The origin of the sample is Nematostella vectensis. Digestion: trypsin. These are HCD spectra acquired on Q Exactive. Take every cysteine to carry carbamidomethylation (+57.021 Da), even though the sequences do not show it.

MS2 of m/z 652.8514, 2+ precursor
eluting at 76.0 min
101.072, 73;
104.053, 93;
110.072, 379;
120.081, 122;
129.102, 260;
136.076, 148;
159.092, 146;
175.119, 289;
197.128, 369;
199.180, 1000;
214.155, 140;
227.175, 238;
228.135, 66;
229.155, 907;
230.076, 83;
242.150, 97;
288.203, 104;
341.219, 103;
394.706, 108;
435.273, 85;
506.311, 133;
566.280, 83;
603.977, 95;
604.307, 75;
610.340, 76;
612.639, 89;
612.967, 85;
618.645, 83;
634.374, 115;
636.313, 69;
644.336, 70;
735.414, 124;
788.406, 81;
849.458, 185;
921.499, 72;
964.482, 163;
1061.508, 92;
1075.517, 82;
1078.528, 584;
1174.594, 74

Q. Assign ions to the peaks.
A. 101.072 Q immonium | 120.081 F immonium | 175.119 y1 | 199.180 a2 | 227.175 b2 | 228.135 internal-IN | 230.076 internal-ND | 288.203 y2 | 341.219 b3 | 435.273 y3 | 506.311 y4 | 634.374 y5 | 644.336 precursor-NH3(2+) | 735.414 y6 | 849.458 y7 | 964.482 y8 | 1061.508 y9-NH3 | 1078.528 y9 | 1174.594 y10-NH3

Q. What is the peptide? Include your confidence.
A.
1. LINDNTQAFLR, probability 99%

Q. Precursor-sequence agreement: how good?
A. Calc. m/z 652.8515, error -0.2 ppm.

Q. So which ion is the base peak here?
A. m/z 199.180 is identified as a2, representing the first 2 residues (LI), charge 1+, minus CO.